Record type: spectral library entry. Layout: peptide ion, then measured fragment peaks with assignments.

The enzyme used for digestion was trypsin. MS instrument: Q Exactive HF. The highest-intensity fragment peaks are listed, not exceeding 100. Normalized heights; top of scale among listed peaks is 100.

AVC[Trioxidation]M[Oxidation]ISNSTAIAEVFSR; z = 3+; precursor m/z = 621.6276
129.102; 6 | 136.076; 13 | 143.118; 27 (a2+) | 153.066; 11 | 157.133; 13 | 171.113; 12 (b2+) | 175.119; 16 (y1+) | 184.071; 5 |
197.128; 3 | 199.180; 3 | 200.139; 17 | 215.139; 3 | 228.134; 4 | 233.164; 3 | 243.134; 12 | 262.151; 13 (y2+) |
271.966; 2 | 272.709; 3 | 299.036; 3 (int C[Trioxidation]M[Oxidation]) | 300.154; 4 (int AEV) | 314.171; 3 (int IAE) | 321.294; 2 | 322.106; 2 (b3+) | 342.217; 2 |
371.226; 3 | 377.150; 3 | 384.124; 6 | 387.169; 15 | 392.192; 4 (y3-NH3+) | 409.219; 21 (y3+) | 412.119; 9 (int C[Trioxidation]M[Oxidation]I) | 443.189; 3 |
456.319; 3 | 459.672; 3 | 463.646; 3 | 467.226; 3 | 469.142; 41 (b4+) | 499.152; 4 (int C[Trioxidation]M[Oxidation]IS) | 508.288; 38 (y4+) | 511.624; 3 |
554.232; 12 (a5+) | 582.225; 17 (b5+) | 603.764; 3 | 619.318; 5 (y5-H2O+) | 637.330; 51 (y5+) | 708.366; 100 (y6+) | 821.450; 44 (y7+) | 867.759; 3 |
892.488; 24 (y8+) | 993.535; 4 (y9+) | 1013.533; 4 | 1024.408; 5 (b10-H2O+) | 1059.125; 3 | 1080.562; 5 (y10+) | 1427.878; 4 | 1646.686; 4 |
1781.091; 4
Conf.: highly likely, 90%

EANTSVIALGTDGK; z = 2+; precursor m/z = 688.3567
102.055; 36 (a1+) | 110.072; 29 | 120.081; 47 | 129.102; 84 (y1-H2O+) | 136.076; 63 | 147.113; 42 (y1+) | 155.081; 30 | 173.092; 45 (a2+) |
183.076; 44 (b2-H2O+) | 201.087; 32 (b2+) | 204.134; 38 (y2+) | 207.113; 38 | 216.098; 41 (int NT) | 235.144; 11 | 242.150; 8 (int ALG) | 244.093; 8 |
258.108; 8 | 269.125; 8 | 284.197; 8 (int VIA) | 285.119; 11 | 297.119; 44 (b3-H2O+) | 301.151; 4 (y3-H2O+) | 315.129; 19 (b3+) | 319.161; 30 (y3+) |
353.145; 12 | 370.172; 12 | 380.156; 19 | 384.187; 8 | 387.186; 6 (int LGTD) | 398.167; 39 (b4-H2O+) | 416.177; 10 (b4+) | 420.209; 29 (y4+) |
423.161; 5 | 449.178; 29 | 459.220; 11 (y5-H2O+) | 467.189; 26 | 477.231; 81 (y5+) | 485.199; 14 (b5-H2O+) | 557.330; 7 | 566.257; 16 |
572.307; 5 (y6-H2O+) | 579.313; 4 (y12-H2O++) | 584.267; 8 (b6-H2O+) | 586.329; 12 | 590.316; 49 (y6+) | 595.793; 4 | 643.338; 9 (y7-H2O+) | 661.351; 86 (y7+) |
670.344; 4 | 675.931; 3 | 681.391; 3 | 698.352; 2 | 714.849; 3 | 756.425; 3 (y8-H2O+) | 757.421; 3 | 774.435; 100 (y8+) |
800.875; 4 | 821.435; 2 | 856.494; 4 | 864.262; 3 | 873.502; 50 (y9+) | 915.931; 3 | 942.525; 4 (y10-H2O+) | 959.559; 3 |
960.535; 55 (y10+) | 978.495; 4 | 1049.519; 4 | 1061.584; 20 (y11+) | 1104.759; 3 | 1163.587; 3 | 1175.616; 9 (y12+)
Conf.: almost certain, 99%